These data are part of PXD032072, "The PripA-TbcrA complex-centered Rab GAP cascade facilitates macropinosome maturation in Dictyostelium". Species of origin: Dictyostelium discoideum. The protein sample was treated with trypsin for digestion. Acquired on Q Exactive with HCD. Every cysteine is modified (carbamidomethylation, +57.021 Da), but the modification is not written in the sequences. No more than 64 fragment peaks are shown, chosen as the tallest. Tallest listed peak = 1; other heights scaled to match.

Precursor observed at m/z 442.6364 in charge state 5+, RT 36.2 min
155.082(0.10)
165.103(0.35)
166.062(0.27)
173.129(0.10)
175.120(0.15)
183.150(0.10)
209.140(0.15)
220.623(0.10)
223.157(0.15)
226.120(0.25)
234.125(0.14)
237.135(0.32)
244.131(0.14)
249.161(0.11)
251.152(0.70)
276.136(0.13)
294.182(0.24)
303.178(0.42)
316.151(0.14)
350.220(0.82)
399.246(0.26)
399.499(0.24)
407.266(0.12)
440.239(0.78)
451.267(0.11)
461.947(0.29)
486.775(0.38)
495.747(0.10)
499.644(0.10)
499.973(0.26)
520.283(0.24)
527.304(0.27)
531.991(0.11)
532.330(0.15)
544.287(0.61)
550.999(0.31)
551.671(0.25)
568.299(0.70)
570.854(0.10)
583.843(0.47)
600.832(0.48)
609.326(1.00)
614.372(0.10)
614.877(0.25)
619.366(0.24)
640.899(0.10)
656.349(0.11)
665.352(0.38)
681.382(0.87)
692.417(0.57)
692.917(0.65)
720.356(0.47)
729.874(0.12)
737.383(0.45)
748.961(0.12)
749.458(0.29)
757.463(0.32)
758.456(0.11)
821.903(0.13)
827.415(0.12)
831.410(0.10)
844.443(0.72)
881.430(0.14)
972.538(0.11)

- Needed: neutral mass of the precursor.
  A neutral mass of 2208.146 Da follows from (m/z − 1.00728) × 5.

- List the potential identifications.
  VIHVTSNEELDKYLQHQR
Est. probability: 99%
Could also be: nothing close

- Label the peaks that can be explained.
  175.12 y1, 209.14 int. HV-CO, 220.62 y3²⁺, 223.16 int. IH-CO, 237.14 int. HV, 244.13 int. DK, 251.15 int. IH, 276.14 y4-NH3²⁺, 303.18 y2, 350.22 b3, 440.24 y3, 451.27 int. IHVT, 486.78 y7²⁺, 520.28 int. LDKY, 532.33 b5-H2O, 544.29 y8²⁺, 568.30 y4, 600.83 y9²⁺, 619.37 b6-H2O, 656.35 y10-H2O²⁺, 665.35 y10²⁺, 681.38 y5, 729.87 y11²⁺, 821.90 y13-NH3²⁺, 827.42 y6-NH3, 844.44 y6, 972.54 y7

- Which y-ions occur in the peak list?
  y1, y2, y3, y4, y5, y6, y7, y8, y9, y10 and y11.

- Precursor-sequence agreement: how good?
  Compared with the calculated m/z (442.6330), the error amounts to +7.6 ppm.

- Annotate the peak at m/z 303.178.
  At m/z 303.178: y2, corresponding to the last 2 residues (QR), charge 1+.